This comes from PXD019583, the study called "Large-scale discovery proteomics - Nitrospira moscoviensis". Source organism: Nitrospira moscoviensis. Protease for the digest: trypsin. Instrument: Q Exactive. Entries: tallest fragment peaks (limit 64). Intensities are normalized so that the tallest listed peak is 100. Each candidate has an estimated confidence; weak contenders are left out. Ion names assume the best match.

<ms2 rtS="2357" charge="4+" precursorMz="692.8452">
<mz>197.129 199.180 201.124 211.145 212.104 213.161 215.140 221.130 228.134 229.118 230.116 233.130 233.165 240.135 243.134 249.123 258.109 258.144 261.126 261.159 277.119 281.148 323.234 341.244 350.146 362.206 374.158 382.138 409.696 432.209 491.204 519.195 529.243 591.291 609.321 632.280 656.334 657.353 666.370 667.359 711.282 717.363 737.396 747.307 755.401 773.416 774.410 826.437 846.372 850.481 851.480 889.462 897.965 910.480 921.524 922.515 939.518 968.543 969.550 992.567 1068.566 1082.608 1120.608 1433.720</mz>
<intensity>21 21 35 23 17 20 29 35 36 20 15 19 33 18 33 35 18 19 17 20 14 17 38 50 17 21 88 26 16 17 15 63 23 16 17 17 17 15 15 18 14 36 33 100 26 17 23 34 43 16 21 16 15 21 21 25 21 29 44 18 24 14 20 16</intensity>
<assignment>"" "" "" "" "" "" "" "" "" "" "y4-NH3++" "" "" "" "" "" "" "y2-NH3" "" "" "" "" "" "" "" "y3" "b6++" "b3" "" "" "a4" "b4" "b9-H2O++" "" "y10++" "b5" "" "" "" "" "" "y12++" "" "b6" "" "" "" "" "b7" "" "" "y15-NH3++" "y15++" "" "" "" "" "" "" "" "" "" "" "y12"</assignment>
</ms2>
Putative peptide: (fo)-SHEHIDVQTFITDLERELTNSQK
Probability correct: 35%
Could also be: another sequence or form, 65%
Observed mass: 2767.352 Da